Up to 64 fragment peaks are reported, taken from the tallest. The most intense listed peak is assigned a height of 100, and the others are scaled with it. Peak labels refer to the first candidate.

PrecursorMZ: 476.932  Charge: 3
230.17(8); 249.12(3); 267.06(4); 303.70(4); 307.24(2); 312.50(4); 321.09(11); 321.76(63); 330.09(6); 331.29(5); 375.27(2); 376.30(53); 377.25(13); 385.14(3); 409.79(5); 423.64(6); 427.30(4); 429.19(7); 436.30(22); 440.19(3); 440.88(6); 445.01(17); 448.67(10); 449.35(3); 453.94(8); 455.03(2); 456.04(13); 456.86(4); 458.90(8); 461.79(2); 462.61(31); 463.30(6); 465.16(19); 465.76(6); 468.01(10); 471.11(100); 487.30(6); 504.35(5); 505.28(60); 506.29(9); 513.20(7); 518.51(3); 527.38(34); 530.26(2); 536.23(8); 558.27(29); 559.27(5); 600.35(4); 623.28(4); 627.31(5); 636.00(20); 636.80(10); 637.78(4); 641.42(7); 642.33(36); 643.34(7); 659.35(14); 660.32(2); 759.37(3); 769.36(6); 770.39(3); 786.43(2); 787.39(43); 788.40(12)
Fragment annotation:
376.30: y(1) +K[TMT6plex]
505.28: y(2) +E
642.33: y(3) +H
436.30: y(5)++ +TQ
429.19: b(2) +[TMT6plex]-AQ
558.27: b(3) +E
659.35: b(4) +T
787.39: b(5) +Q
462.61: b(6)++ +H
527.38: b(7)++ +E
487.30: y(2)-H2O
530.26: a(3)
471.11: parent-H2O+++
377.25: y(1) isotope
506.29: y(2) isotope
559.27: b(3) isotope
643.34: y(3) isotope
660.32: b(4) isotope
788.40: b(5) isotope
Peptide candidates:
1) [TMT6plex]-AQETQHEK[TMT6plex] 99%
Modified residues: a TMT 6/10/11-plex tag on the N-terminus and a TMT 6/10/11-plex tag on K8
Elemental formula: C55[13C]8H103N15[15N]2O20
Explained intensity: 59%
Backbone bonds with an ion: 6 of 7
From protein: 26S proteasome non-ATPase regulatory subunit 1 (Psmd1, O88761)
Species: Rattus norvegicus
Observed mass: 1427.774 Da
Specificity: one end was not made by the enzyme
Stretches of unproven order: A1-Q2

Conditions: The sample under study is from Rattus norvegicus. Experimental condition: strain: Han Wistar (RjHan:WI); time: 12 weeks on diet; diet: CDAA and CSAA animals mixed in one TMT plex. Proteolysis: trypsin. Fragment spectra were generated by CID and measured on Orbitrap Fusion Lumos. Expect fragment mass errors of up to 0.5 m/z.